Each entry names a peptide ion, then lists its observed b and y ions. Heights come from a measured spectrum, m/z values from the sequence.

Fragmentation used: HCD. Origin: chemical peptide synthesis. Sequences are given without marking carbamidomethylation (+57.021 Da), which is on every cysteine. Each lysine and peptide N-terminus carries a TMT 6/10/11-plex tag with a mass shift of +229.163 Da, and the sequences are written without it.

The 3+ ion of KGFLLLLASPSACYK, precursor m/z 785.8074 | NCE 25
Masse 1401.923 Int. 9 <b9>;
Masse 1338.729 Int. 2 <y10>;
Masse 1314.891 Int. 6 <b8>;
Masse 1243.854 Int. 3 <b7>;
Masse 1225.645 Int. 7 <y9>;
Masse 1130.770 Int. 4 <b6>;
Masse 1112.561 Int. 21 <y8>;
Masse 1041.524 Int. 28 <y7>;
Masse 1017.686 Int. 2 <b5>;
Masse 990.573 Int. 2 <b14^2+>;
Masse 954.492 Int. 62 <y6>;
Masse 909.042 Int. 3 <b13^2+>;
Masse 857.439 Int. 6 <y5>;
Masse 829.026 Int. 4 <b12^2+>;
Masse 793.508 Int. 6 <b11^2+>;
Masse 770.407 Int. 6 <y4>;
Masse 701.465 Int. 100 <b9^2+>;
Masse 699.370 Int. 8 <y3>;
Masse 657.949 Int. 68 <b8^2+>;
Masse 622.431 Int. 50 <b7^2+>;
Masse 613.326 Int. 2 <y9^2+>;
Masse 565.889 Int. 31 <b6^2+>;
Masse 556.784 Int. 2 <y8^2+>;
Masse 539.339 Int. 5 <y2>;
Masse 521.265 Int. 15 <y7^2+>;
Masse 509.347 Int. 12 <b5^2+>;
Masse 477.749 Int. 33 <y6^2+>;
Masse 452.805 Int. 4 <b4^2+>;
Masse 376.276 Int. 5 <y1>

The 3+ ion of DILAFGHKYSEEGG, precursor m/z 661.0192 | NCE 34
Masse 1192.580 Int. 6 <y9>;
Masse 1135.558 Int. 5 <y8>;
Masse 998.499 Int. 32 <y7>;
Masse 983.551 Int. 4 <b7>;
Masse 860.477 Int. 9 <b11^2+>;
Masse 846.492 Int. 80 <b6>;
Masse 795.956 Int. 7 <b10^2+>;
Masse 789.471 Int. 28 <b5>;
Masse 752.440 Int. 8 <b9^2+>;
Masse 670.908 Int. 38 <b8^2+>;
Masse 642.402 Int. 100 <b4>;
Masse 641.241 Int. 7 <y6>;
Masse 596.793 Int. 10 <y9^2+>;
Masse 571.365 Int. 69 <b3>;
Masse 492.279 Int. 42 <b7^2+>;
Masse 458.281 Int. 41 <b2>;
Masse 345.197 Int. 39 <b1>;
Masse 262.103 Int. 3 <y3>;
Masse 133.061 Int. 12 <y2>

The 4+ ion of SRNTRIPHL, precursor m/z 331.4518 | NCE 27
Masse 527.820 Int. 30 <b7^2+>;
Masse 479.298 Int. 4 <y4>;
Masse 422.751 Int. 12 <b5^2+>;
Masse 397.902 Int. 100 <b8^3+>;
Masse 366.214 Int. 8 <y3>;
Masse 352.215 Int. 57 <b7^3+>;
Masse 344.701 Int. 3 <b4^2+>;
Masse 319.865 Int. 4 <b6^3+>;
Masse 294.177 Int. 5 <b3^2+>;
Masse 282.170 Int. 27 <b5^3+>;
Masse 269.161 Int. 9 <y2>;
Masse 237.155 Int. 8 <b2^2+>;
Masse 132.102 Int. 31 <y1>

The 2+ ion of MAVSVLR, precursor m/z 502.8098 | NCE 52
Masse 644.409 Int. 4 <y6>;
Masse 618.348 Int. 29 <b4>;
Masse 573.372 Int. 2 <y5>;
Masse 531.316 Int. 42 <b3>;
Masse 474.303 Int. 4 <y4>;
Masse 432.248 Int. 76 <b2>;
Masse 387.271 Int. 3 <y3>;
Masse 361.211 Int. 48 <b1>;
Masse 288.203 Int. 9 <y2>;
Masse 175.119 Int. 100 <y1>

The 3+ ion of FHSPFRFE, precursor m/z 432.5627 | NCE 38
Masse 782.383 Int. 13 <y6>;
Masse 695.351 Int. 70 <y5>;
Masse 601.330 Int. 6 <b3>;
Masse 598.298 Int. 49 <y4>;
Masse 514.298 Int. 28 <b2>;
Masse 451.230 Int. 16 <y3>;
Masse 377.239 Int. 100 <b1>;
Masse 348.179 Int. 19 <y5^2+>;
Masse 301.168 Int. 11 <b3^2+>;
Masse 295.129 Int. 8 <y2>;
Masse 257.652 Int. 34 <b2^2+>;
Masse 148.060 Int. 4 <y1>